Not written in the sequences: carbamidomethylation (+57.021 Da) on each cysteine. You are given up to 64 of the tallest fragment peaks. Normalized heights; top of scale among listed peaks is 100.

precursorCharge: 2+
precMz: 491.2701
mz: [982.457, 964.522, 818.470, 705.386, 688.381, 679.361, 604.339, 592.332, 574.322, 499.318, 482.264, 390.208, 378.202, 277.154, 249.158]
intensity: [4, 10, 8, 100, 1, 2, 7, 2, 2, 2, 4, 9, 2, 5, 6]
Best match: YITK(+86.04)SGAR
ID confidence: 0.90
Elemental formula: C43H72N12O14 | Precursor mass error: -3.5 ppm | Intensity explained: 90% | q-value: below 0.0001 | Source protein: Glucose-6-phosphate isomerase (Gpi, P06745) | Protein's organism: Mus musculus | Residues the ladder does not order: G6-R8
Matched peaks:
390.208,y4
604.339,y5
705.386,y6
818.470,y7
277.154,b2
378.202,b3
592.332,b4
679.361,b5
574.322,b4-H2O
249.158,a2
482.264,precursor-H2O++

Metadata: Sample from Mus musculus. The study asks whether protein lactylation drives the transition from acute kidney injury to chronic kidney disease in mice. Severe and moderate ischemic AKI models (35 or 25 min bilateral renal ischemia) were compared, and the lactylome of kidney tissue was profiled over time after injury. Proteins were digested with trypsin. The instrument was timsTOF Pro. Processing: isotope clusters collapsed and converted to charge 1; other peaks left as measured.